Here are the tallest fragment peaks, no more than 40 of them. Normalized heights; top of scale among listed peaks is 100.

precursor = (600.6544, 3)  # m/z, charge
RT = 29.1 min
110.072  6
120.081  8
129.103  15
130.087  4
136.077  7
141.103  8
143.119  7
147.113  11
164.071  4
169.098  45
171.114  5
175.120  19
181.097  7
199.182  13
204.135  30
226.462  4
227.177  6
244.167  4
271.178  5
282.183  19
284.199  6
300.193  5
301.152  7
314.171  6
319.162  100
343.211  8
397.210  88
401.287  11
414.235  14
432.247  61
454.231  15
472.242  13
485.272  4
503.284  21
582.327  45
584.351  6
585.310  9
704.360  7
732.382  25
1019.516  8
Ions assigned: 147.113 = y1 +K | 704.360 = y6 | 227.177 = b2 +LL | 284.199 = b3 +G | 129.103 = y1-H2O | 130.087 = y1-NH3 | 199.182 = a2
Best candidate: LLGLAGETNVQGEDQKK, 90%
Chemical formula: C76H130N22O28
Monoisotopic mass: 1798.9425 Da
Precursor mass error: -0.6 ppm
Share of listed intensity explained: 9%
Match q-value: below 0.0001
Precursor neutral mass: 1798.941 Da
Residues whose order the peaks leave open: L4-Q11, G12-K16

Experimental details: Peptides were produced with trypsin as the protease. Tandem mass spectra were obtained by HCD.